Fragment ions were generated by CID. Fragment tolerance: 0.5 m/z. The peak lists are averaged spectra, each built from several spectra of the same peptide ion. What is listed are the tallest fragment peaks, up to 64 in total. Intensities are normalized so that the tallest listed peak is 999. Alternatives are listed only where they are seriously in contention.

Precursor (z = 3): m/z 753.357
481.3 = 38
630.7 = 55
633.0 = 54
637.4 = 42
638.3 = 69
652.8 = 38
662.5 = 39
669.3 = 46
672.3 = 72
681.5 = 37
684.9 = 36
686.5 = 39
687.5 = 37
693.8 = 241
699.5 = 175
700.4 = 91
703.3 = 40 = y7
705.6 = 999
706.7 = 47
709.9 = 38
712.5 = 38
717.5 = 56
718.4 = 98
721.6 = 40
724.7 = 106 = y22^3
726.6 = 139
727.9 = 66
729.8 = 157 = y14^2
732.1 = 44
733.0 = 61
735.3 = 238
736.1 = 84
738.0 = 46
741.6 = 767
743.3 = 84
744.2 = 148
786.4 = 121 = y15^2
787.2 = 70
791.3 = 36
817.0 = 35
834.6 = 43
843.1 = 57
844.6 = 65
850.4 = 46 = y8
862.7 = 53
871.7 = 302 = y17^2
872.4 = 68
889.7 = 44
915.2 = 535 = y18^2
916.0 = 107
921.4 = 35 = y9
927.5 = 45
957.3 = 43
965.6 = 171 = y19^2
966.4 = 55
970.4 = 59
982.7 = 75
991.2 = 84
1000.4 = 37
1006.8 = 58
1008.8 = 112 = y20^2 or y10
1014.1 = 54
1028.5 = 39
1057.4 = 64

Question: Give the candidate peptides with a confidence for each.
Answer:
1) SGPSTSGLLDSFTSAFHTSGSSK - near certain, 99%

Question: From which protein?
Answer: Vacuolar protein sorting-associated protein vps5 (vps5, Q9C0U7), residues 336 to 358.

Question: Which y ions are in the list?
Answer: y7, y8, y9, y14, y15, y17, y18, y19 and y22.